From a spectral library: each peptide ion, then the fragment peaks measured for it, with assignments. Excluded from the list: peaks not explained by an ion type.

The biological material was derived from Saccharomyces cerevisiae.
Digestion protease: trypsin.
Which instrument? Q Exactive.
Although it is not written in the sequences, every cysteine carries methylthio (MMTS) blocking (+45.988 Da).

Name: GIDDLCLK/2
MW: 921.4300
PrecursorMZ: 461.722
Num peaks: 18
84.081 110 immonium K-NH3
86.097 738 immonium L/I
129.102 143 y1-H2O
130.086 39 y1-NH3
143.118 999 a2
147.113 99 y1
171.113 130 b2
229.118 15 internal ID
231.061 12 internal DD
235.092 12 internal LC-CO
260.196 102 y2
263.087 13 internal LC
344.145 157 internal IDD
409.192 80 y3
493.140 81 internal DDLC
522.276 79 y4
637.299 56 y5
752.330 224 y6
Assignment confidence: 99%

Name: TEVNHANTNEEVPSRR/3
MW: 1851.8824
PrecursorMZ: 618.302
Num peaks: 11
175.119 546 y1
203.102 542 a2
231.096 999 b2
307.690 402 y5++
498.277 168 y4-NH3
515.303 205 y4
601.301 407 y10++
636.818 330 y11++
705.349 206 y12++
762.362 380 y13++
811.903 344 y14++
Assignment confidence: 99%

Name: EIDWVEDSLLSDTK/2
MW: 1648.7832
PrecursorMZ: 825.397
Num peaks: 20
130.086 110 y1-NH3
159.091 842 immonium W
215.139 986 a2
225.124 147 b2-H2O
243.132 174 b2
248.159 123 y2
274.120 136 internal DW-CO
302.113 205 internal DW
340.149 196 b3-H2O
358.159 184 b3
450.220 218 y4
526.231 138 b4-H2O
563.301 235 y5
763.416 200 y7
878.440 454 y8
989.471 136 y9-H2O
1007.487 999 y9
1106.554 695 y10
1292.634 165 y11
1407.657 180 y12
Assignment confidence: 99%

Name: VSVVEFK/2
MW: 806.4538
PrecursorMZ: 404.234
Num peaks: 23
72.081 999 immonium V
84.081 51 immonium K-NH3
120.080 160 immonium F
129.102 100 y1-H2O
130.086 39 y1-NH3
147.112 67 y1
159.112 176 a2
171.148 33 internal VV-CO
187.107 113 b2
199.143 36 internal VV
229.117 40 internal VE
268.164 18 b3-H2O
276.170 13 y2-H2O
286.175 37 b3
294.180 173 y2
311.179 14 y5++
328.186 30 internal VVE
415.218 32 internal SVVE
423.222 62 y3
504.275 19 y4-H2O
522.289 101 y4
621.362 85 y5
708.387 164 y6
Assignment confidence: 99%

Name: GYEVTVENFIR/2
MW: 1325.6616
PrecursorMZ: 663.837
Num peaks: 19
102.055 66 immonium E
120.081 164 immonium F
136.075 520 immonium Y
173.128 138 internal VT-CO
175.118 225 y1
183.113 72 internal VT-H2O
193.097 976 a2
201.122 177 internal VT
221.091 816 b2
229.117 64 internal EV
350.133 362 b3
435.271 55 y3
549.312 233 y4
660.344 57 y5-H2O
678.357 399 y5
777.419 420 y6
878.470 999 y7
977.544 481 y8
1106.577 164 y9
Assignment confidence: 99%